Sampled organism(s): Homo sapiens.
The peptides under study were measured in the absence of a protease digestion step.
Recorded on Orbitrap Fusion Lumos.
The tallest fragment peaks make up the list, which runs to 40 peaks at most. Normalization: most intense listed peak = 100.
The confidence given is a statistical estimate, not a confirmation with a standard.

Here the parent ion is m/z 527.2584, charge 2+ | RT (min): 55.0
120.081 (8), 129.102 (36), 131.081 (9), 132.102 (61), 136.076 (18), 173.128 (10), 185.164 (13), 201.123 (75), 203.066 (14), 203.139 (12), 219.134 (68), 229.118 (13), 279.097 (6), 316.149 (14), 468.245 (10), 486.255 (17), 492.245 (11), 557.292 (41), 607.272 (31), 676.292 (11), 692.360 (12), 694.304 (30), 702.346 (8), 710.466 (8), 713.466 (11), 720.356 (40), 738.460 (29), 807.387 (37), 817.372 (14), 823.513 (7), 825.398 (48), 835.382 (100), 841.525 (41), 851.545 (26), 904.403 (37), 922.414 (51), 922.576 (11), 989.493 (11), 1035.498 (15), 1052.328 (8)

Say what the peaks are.
132.102 is y1 +L, 219.134 is y2 +S, 825.398 is y7, 229.118 is b2 +DL, 486.255 is b4 +KE, 557.292 is b5 +A, 720.356 is b6 +Y, 835.382 is b7 +D, 922.414 is b8 +S, 316.149 is y3-H2O, 807.387 is y7-H2O, 468.245 is b4-H2O, 702.346 is b6-H2O, 817.372 is b7-H2O, 904.403 is b8-H2O, 201.123 is a2, 692.360 is a6, 203.066 is internal-DS, 279.097 is internal-YD, 492.245 is internal-KEAY, 136.076 is imm. Y

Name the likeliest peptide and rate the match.
DLKEAYDSL (confidence 99%)
Likely interfering peptide: VLQQRLIAL [z=2] - 203.139 is y2, 713.466 is y6, 738.460 is b6, 841.525 is y7, 851.545 is b7, 922.576 is b8